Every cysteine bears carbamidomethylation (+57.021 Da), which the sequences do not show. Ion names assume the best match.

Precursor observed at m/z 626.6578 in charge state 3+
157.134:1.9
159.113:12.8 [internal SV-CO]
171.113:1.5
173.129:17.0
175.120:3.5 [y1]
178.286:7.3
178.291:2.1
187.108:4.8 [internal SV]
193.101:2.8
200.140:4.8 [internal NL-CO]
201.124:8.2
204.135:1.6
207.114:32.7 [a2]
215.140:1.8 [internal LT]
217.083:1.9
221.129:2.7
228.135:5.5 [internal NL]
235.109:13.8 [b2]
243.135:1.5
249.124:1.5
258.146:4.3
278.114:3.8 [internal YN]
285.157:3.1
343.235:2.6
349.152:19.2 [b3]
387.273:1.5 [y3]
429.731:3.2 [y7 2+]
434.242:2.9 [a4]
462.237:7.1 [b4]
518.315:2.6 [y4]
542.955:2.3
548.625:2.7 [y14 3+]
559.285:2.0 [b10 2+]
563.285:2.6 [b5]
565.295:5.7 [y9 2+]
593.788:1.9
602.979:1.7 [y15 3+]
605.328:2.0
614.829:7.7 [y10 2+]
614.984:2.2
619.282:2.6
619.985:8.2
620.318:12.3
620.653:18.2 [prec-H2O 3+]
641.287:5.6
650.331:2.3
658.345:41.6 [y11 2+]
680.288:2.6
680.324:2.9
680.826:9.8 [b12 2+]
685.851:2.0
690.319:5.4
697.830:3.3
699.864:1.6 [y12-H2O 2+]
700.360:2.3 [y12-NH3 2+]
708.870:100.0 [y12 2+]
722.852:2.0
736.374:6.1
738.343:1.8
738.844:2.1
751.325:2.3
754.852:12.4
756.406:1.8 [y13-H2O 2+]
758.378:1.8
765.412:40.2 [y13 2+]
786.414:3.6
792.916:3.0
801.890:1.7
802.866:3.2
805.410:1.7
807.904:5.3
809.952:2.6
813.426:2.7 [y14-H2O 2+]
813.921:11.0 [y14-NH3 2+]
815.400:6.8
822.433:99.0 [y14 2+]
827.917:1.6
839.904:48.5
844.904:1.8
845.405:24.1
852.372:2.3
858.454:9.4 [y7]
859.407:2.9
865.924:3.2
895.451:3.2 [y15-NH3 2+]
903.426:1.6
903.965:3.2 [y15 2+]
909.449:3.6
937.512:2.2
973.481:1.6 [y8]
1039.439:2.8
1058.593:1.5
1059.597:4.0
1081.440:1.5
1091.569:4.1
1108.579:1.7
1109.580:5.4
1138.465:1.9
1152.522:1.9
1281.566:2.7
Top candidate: AYNLTSVRDPNEMLVR [99%]
Modified residues: none; Theoretical neutral mass: 1876.9465 Da; Precursor error: +2.7 ppm; Share of listed intensity explained: 63%; Cleavages seen: 13 of 15; Protein: Ribosomal RNA small subunit methyltransferase G (rsmG, P0A6U7); Organism: Escherichia coli; Precursor neutral mass: 1876.952 Da; Order not fixed by the main ion series: N11-E12, L14-V15

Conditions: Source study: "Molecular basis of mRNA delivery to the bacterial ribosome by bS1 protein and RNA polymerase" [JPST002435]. The sample analysed here came from Escherichia coli. Experimental condition: fraction: peptide SEC fraction 10. Proteins were cut into peptides with trypsin. The fragmentation method was HCD, and the measurements were made on Orbitrap Fusion Lumos.